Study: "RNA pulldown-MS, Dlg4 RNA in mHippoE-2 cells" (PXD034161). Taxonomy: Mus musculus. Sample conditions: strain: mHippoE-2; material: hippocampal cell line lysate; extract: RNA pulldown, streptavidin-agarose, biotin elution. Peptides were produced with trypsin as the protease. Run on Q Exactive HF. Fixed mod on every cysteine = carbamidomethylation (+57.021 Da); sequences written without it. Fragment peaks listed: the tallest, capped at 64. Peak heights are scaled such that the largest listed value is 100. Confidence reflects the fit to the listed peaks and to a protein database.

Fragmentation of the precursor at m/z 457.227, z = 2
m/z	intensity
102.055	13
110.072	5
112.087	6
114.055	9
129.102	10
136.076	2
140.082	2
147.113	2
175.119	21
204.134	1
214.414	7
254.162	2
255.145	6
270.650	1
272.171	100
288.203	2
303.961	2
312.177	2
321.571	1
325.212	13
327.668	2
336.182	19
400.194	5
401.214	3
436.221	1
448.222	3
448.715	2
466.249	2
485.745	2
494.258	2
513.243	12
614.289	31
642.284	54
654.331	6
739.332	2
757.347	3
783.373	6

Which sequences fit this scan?
- [+42.0106]-AENREPR	98%

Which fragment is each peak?
y2 272.171
b5 642.284
a5 614.289
y1 175.119
y5(2+) 336.182
imm E 102.055
b4 513.243
b1 114.055
y6-NH3 783.373
y5-NH3 654.331
imm R-NH3 112.087
y2-NH3 255.145
internal ENR 400.194
prec-H2O(2+) 448.222
y3 401.214
b6 739.332
y2-H2O 254.162
prec-NH3(2+) 448.715
y5-NH3(2+) 327.668
y4-NH3(2+) 270.650

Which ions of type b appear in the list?
b1, b4, b5 and b6.

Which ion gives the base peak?
The signal at m/z 272.171 is annotated y2: the last 2 residues (PR), charge 1+.